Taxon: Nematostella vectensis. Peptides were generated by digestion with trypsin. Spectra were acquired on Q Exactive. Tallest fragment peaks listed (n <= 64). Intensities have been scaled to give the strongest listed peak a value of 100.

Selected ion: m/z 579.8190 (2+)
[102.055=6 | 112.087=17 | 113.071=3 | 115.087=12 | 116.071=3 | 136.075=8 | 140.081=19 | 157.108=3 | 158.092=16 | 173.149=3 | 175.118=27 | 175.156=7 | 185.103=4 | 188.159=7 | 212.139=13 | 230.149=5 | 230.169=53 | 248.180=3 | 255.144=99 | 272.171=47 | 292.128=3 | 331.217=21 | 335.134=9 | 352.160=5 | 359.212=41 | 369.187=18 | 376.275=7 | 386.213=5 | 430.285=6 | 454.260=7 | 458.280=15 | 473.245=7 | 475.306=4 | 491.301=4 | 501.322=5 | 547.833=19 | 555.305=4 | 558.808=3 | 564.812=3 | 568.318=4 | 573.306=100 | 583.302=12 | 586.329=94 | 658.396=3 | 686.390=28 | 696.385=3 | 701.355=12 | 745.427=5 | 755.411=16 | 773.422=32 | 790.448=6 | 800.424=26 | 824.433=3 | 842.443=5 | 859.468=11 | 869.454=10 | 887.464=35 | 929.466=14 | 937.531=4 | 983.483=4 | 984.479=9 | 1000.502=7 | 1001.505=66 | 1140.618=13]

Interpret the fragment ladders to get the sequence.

The precursor, m/z 579.8190 with charge state 2+, has neutral mass 1157.623 Da.

The y series is read from the C-terminus and starts from water plus a proton (19.018):
y1 175.118: +156.100 = R
y2 272.171: +97.053 = P
y3 386.213: +114.042 = N
y4 473.245: +87.032 = S
y5 586.329: +113.084 = L/I
y6 701.355: +115.026 = D
y7 800.424: +99.069 = V
Mass difference, last y ion to MH+: 358.21 = E with the terminal +229.16

Stepping through the b ions from the N-terminus, beginning from a proton (1.007):
b1 359.212: +358.205 = E with the terminal +229.16
b2 458.280: +99.068 = V
b3 573.306: +115.026 = D
b4 686.390: +113.084 = L/I
b5 773.422: +87.032 = S
b6 887.464: +114.042 = N
Gap from the last b ion to MH+ - H2O: 253.16 = a gap that may be P + R (this step gives no order)

The match is [TMT6plex]-EVDLSNPR (calculated mass 1157.624 Da). The ladders do not distinguish L from I.

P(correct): 99%
Fragment annotation:
imm(E)	102.055
imm(R-NH3)	112.087
y(1)-H2O	157.108
y(1)-NH3	158.092
y(1)	175.118
intact tag	230.169
y(2)-NH3	255.144
y(2)	272.171
a(1)	331.217
b(1)	359.212
y(3)-NH3	369.187
y(3)	386.213
a(2)	430.285
b(2)	458.280
y(4)	473.245
y(5)-H2O	568.318
b(3)	573.306
y(5)	586.329
a(4)	658.396
b(4)	686.390
y(6)	701.355
a(5)	745.427
b(5)-H2O	755.411
b(5)	773.422
y(7)	800.424
a(6)	859.468
b(6)-H2O	869.454
b(6)	887.464